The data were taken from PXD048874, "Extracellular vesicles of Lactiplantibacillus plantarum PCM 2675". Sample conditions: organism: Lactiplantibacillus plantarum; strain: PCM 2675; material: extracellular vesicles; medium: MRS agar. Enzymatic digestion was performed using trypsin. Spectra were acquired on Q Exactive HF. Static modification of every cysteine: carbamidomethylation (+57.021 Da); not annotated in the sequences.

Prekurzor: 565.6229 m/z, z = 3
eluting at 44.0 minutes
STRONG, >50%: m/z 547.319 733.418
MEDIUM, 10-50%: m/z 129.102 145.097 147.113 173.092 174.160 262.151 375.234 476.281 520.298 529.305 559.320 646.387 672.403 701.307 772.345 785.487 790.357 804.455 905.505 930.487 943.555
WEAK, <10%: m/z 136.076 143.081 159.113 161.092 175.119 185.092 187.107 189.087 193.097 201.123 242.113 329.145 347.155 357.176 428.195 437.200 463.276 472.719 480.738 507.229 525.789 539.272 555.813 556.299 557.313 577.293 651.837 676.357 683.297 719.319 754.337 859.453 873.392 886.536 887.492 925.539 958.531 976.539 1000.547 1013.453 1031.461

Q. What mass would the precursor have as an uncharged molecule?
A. 1693.847 Da = 3 × (m/z − 1.00728).

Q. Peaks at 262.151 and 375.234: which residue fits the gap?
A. The residue matching the gap of 113.083 is leucine or isoleucine (L/I), residue mass 113.084.

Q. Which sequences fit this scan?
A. TATTTDQATASVATLSR 0.99

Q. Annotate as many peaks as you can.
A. a(2) at 145.097, internal SV-28 at 159.113, b(2) at 173.092, y(1) at 175.119, internal SV at 187.107, internal LS at 201.123, y(2) at 262.151, b(4)-18 at 357.176, y(3) at 375.234, y(4) at 476.281, y(5)-18 at 529.305, y(5) at 547.319, y(6) at 646.387, y(13)-18^2 at 651.837, b(7)-18 at 701.307, b(7) at 719.319, y(7) at 733.418, b(8)-18 at 772.345, b(8) at 790.357, y(8) at 804.455, b(9)-18 at 873.392, y(9)-18 at 887.492, y(9) at 905.505, y(10)-18 at 958.531, y(10) at 976.539, b(11)-18 at 1031.461